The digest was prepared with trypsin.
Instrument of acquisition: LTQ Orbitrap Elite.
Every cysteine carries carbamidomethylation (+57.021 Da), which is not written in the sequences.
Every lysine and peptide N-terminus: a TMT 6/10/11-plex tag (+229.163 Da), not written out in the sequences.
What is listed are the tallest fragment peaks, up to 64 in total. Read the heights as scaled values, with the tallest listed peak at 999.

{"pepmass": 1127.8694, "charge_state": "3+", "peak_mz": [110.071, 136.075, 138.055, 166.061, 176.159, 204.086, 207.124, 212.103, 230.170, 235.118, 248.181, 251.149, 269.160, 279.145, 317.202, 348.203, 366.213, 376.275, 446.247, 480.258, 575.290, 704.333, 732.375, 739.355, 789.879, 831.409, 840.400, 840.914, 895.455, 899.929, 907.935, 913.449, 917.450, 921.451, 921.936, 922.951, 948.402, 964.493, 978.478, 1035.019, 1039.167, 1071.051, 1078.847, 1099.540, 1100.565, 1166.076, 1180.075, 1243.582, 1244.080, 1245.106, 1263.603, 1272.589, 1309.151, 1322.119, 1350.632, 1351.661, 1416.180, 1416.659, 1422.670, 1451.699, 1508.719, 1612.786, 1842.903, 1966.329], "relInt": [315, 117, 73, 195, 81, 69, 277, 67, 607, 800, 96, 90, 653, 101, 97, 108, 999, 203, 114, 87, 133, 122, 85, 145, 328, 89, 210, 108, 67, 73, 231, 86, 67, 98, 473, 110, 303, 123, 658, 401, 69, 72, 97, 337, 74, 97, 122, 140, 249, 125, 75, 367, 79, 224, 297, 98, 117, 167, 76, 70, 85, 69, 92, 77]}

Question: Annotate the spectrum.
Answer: immonium H = 110.071; immonium Y = 136.075; PH-CO internal = 207.124; NP internal = 212.103; cleaved tag = 230.170; PH internal = 235.118; y(2)-H2O = 251.149; y(2) = 269.160; b(1) = 317.202; y(3)-H2O = 348.203; y(3) = 366.213; b(2) = 446.247; y(4) = 480.258; b(3) = 575.290; b(4) = 704.333; b(9)(2+) = 732.375; y(7) = 739.355; b(10)(2+) = 789.879; b(11)-H2O(2+) = 831.409; b(11)(2+) = 840.400; y(9) = 895.455; b(12)(2+) = 921.936; b(6) = 948.402; b(13)(2+) = 978.478; b(14)(2+) = 1035.019; b(15)(2+) = 1099.540; b(17)(2+) = 1244.080; b(18)-H2O(2+) = 1263.603; b(18)(2+) = 1272.589; b(19)(2+) = 1322.119; b(20)(2+) = 1350.632

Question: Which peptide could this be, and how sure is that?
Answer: SEEEEDASKDTYIIECEGVGMANPHL
Match probability: 0.99
Close rivals: none in contention

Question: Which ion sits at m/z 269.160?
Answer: Ion y(2) is the peak at m/z 269.160: the last 2 residues (HL), charge 1+.